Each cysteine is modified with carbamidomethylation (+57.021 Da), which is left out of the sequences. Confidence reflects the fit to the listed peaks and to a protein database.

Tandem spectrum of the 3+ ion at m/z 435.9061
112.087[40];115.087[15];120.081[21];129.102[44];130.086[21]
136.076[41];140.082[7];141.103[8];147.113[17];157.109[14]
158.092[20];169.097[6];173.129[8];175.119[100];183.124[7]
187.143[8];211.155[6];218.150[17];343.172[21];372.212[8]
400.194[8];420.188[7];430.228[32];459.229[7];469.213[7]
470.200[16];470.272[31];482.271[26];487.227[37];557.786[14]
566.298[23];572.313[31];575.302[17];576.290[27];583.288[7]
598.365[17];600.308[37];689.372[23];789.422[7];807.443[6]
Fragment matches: 175.119 y1; 482.271 y8(2+); 575.302 y10(2+); 343.172 b3; 400.194 b4; 487.227 b5; 600.308 b6; 566.298 b10(2+); 157.109 y1-18; 158.092 y1-17; 420.188 y3-17; 576.290 y4-17; 689.372 y5-17; 469.213 b5-18; 470.200 b5-17; 583.288 b6-17; 557.786 b10-17(2+); 459.229 a5; 572.313 a6; 430.228 precursor-17(3+); 112.087 immonium R-17; 120.081 immonium F
Peptide call: RADGSLIRFDR - 99%
PTMs: none
Formula: C55H92N20O17
Theoretical neutral mass: 1304.6949 Da
Bonds covered: 6 of 10
Source protein: Large ribosomal subunit protein uL14 (rplN, A0A1I7NCR9)

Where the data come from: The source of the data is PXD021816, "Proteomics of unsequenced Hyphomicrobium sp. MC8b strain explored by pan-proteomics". This sample is of Hyphomicrobium sp. MC8b origin. Sample conditions: strain: MC8b; material: cells; medium: mineral minimal medium; time: exponential phase; genome: PRJEB40967. Proteolytic enzyme: trypsin. The peptides were measured on Q Exactive HF.